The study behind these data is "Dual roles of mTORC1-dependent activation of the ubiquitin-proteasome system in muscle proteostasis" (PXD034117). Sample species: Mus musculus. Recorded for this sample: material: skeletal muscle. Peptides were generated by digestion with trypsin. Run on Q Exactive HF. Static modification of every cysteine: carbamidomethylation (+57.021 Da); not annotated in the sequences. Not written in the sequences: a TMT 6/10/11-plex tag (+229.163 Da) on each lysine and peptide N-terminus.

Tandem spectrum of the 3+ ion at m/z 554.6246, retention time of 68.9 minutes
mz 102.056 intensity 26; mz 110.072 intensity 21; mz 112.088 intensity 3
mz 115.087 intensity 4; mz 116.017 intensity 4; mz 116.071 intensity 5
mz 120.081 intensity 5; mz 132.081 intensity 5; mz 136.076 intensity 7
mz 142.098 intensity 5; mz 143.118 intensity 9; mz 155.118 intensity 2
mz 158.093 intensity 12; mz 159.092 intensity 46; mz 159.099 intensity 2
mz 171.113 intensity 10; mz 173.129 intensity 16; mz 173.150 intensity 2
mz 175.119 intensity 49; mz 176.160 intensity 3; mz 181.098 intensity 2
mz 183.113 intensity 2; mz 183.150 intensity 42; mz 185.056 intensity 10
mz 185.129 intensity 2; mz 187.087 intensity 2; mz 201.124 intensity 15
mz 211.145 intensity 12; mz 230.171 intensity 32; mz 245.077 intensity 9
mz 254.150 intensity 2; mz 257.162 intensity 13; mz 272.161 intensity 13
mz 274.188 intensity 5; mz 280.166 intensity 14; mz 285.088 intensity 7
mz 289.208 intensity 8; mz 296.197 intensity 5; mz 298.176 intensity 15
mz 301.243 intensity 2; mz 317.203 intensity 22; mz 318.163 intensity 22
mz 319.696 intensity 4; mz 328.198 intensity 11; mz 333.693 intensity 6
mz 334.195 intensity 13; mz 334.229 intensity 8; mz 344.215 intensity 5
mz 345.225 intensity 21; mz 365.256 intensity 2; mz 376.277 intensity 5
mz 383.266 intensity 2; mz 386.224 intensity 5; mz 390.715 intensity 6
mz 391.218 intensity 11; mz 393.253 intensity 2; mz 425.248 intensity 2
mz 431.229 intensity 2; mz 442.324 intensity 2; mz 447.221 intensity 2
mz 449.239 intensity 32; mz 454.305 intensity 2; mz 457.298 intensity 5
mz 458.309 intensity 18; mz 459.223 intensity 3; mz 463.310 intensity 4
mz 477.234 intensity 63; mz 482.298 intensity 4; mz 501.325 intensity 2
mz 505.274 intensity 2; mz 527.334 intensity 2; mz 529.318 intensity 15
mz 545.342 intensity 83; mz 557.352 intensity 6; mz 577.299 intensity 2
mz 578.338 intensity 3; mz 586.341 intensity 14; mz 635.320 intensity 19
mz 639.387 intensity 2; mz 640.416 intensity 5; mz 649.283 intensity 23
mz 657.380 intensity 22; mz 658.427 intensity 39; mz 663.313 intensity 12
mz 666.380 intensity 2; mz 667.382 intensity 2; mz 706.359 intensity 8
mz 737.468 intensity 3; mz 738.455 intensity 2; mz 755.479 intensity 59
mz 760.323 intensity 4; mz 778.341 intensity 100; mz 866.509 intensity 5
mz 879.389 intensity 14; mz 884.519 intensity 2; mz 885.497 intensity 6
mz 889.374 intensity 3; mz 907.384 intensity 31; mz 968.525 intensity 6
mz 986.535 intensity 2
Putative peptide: SCWDEPLSIAVR [near certain, 99%]
Molecular formula: C70[13C]4H117N18[15N]O22S
Monoisotopic mass: 1660.8446 Da
Bonds covered: 11 of 11
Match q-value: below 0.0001
Neutral mass: 1660.852 Da
Ions assigned: 778.341 -> b4, 545.342 -> y5, 477.234 -> b2, 755.479 -> y7, 175.119 -> y1, 159.092 -> W immonium, 183.150 -> PL-CO internal, 658.427 -> y6, 449.239 -> a2, 230.171 -> cleaved tag, 907.384 -> b5, 102.056 -> E immonium, 317.203 -> b1, 345.225 -> y3, 635.320 -> a3, 458.309 -> y4, 173.129 -> LS-CO internal, 298.176 -> PLS internal, 201.124 -> LS internal, 879.389 -> a5, 280.166 -> PLS-H2O internal, 272.161 -> SIA internal, 257.162 -> y2-NH3, 211.145 -> PL internal, 663.313 -> b3, 158.093 -> y1-NH3, 328.198 -> y3-NH3, 171.113 -> AV internal, 143.118 -> AV-CO internal, 245.077 -> DE internal, 289.208 -> a1, 274.188 -> y2, 640.416 -> y6-H2O, 866.509 -> y8-H2O, 760.323 -> b4-H2O, 482.298 -> PLSIA internal, 459.223 -> b2-H2O, 112.088 -> R-NH3 immonium, 889.374 -> b5-H2O, 737.468 -> y7-H2O, 185.129 -> IA internal, 738.455 -> y7-NH3, 884.519 -> y8, 527.334 -> y5-H2O, 183.113 -> LS-H2O internal, 254.150 -> SIA-H2O internal